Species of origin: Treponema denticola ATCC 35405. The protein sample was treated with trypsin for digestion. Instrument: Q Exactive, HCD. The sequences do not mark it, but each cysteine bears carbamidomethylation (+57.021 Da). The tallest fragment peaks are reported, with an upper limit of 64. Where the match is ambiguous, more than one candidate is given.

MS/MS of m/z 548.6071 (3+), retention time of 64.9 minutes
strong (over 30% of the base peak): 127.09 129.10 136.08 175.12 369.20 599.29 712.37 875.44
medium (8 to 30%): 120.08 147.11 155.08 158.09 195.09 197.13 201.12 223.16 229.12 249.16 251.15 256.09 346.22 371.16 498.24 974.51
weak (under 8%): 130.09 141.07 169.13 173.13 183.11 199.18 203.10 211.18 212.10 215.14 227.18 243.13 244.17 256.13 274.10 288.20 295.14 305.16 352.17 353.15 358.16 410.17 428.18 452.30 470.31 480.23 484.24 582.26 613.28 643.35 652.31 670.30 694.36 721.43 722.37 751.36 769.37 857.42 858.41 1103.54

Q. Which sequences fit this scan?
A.
1) GPGTDLEVYLTEGHR [confident]

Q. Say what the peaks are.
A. 175.12 (y1); 369.20 (y3); 498.24 (y4); 599.29 (y5); 712.37 (y6); 875.44 (y7); 974.51 (y8); 1103.54 (y9); 155.08 (b2); 212.10 (b3); 428.18 (b5); 670.30 (b7); 769.37 (b8); 158.09 (y1-17); 352.17 (y3-17); 480.23 (y4-18); 582.26 (y5-17); 694.36 (y6-18); 857.42 (y7-18); 858.41 (y7-17); 295.14 (b4-18); 410.17 (b5-18); 751.36 (b8-18); 127.09 (a2); 195.09 (internal GH); 197.13 (internal LT-18); 201.12 (internal DL-28); 215.14 (internal LT); 229.12 (internal DL); 243.13 (internal LE); 256.09 (internal GTD-18); 256.13 (internal PGT); 274.10 (internal GTD); 358.16 (internal DLE); 371.16 (internal PGTD); 484.24 (internal PGTDL); 613.28 (internal PGTDLE); 136.08 (Imm-Y)

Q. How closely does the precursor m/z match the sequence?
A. The computed m/z is 548.6056; the error is therefore +2.7 ppm.

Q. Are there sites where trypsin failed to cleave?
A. The peptide contains none.

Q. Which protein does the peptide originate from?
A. Aminopeptidase (TDE_2337, Q73K83), residues 213 to 227.

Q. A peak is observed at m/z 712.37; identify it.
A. m/z 712.37 corresponds to y6, i.e. the last 6 residues (LTEGHR), charge 1+.